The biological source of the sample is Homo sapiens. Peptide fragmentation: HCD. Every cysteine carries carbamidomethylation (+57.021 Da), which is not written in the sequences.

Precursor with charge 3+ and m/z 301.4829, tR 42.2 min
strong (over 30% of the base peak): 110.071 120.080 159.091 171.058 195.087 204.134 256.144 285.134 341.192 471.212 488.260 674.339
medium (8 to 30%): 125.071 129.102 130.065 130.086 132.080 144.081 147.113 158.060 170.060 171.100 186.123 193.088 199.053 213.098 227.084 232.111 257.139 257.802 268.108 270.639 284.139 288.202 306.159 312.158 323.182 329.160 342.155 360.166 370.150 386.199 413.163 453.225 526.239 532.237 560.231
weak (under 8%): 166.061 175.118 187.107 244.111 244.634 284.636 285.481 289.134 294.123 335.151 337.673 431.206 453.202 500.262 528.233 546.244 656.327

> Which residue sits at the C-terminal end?
Lysine (K)

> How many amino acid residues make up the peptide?
7 residues in total.

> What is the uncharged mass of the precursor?
Result 901.427 Da; calc: (m/z − 1.00728) × 3.

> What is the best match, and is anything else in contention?
- MPWFHGK (0.99)

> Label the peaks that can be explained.
110.071: immonium H | 120.080: immonium F | 129.102: y1-18 | 130.086: y1-17 | 147.113: y1 | 159.091: immonium W | 171.100: y3^2+ | 186.123: y2-18 | 187.107: y2-17 | 204.134: y2 | 244.634: y4^2+ | 257.802: y6^3+ | 323.182: y3-18 | 329.160: y5-17^2+ | 337.673: y5^2+ | 341.192: y3 | 342.155: int. FHG | 386.199: y6^2+ | 431.206: int. PWF | 471.212: int. WFH | 488.260: y4 | 528.233: int. WFHG | 674.339: y5